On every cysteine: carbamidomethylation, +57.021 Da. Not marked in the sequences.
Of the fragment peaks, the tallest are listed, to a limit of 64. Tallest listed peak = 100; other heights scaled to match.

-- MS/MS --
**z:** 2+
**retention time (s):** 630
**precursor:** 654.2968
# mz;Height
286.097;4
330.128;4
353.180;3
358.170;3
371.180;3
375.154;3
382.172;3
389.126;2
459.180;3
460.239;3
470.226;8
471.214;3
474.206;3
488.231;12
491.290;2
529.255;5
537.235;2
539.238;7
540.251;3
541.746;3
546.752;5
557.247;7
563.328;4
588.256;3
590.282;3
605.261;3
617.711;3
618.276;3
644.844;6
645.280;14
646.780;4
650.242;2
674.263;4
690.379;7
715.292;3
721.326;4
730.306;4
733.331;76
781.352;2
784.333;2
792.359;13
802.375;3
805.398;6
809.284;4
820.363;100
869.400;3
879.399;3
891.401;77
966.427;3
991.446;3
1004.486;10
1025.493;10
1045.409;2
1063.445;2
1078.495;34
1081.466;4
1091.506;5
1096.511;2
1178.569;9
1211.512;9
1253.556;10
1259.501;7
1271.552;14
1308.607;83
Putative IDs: {"ESSLASPTSGDEK": "99%"}
Modified residues: none; Formula: C52H86N14O25; Theoretical neutral mass: 1306.5889 Da; Mass error: -7.5 ppm; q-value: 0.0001; Protein: Phosphatidic acid phosphatase type 2/haloperoxidase domain-containing protein (PDIGIT_LOCUS947, A0A9W4U2D5); Location: 253-265; Organism: Periconia digitata
Assignments: 733.331 -> y(7)+ | 820.363 -> y(8)+ | 891.401 -> y(9)+ | 1004.486 -> y(10)+ | 1091.506 -> y(11)+ | 488.231 -> b(5)+ | 618.276 -> y(6)-H2O+ | 286.097 -> b(3)-H2O+ | 470.226 -> b(5)-H2O+ | 557.247 -> b(6)-H2O+ | 460.239 -> a(5)+ | 389.126 -> internal-SGDE

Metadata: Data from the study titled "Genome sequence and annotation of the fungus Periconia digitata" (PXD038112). The analysed material came from Periconia digitata. Conditions of this sample: strain: Y3 (CNCM I-4278); material: mycelium. Proteins were cut into peptides with trypsin. These spectra were measured on timsTOF Pro.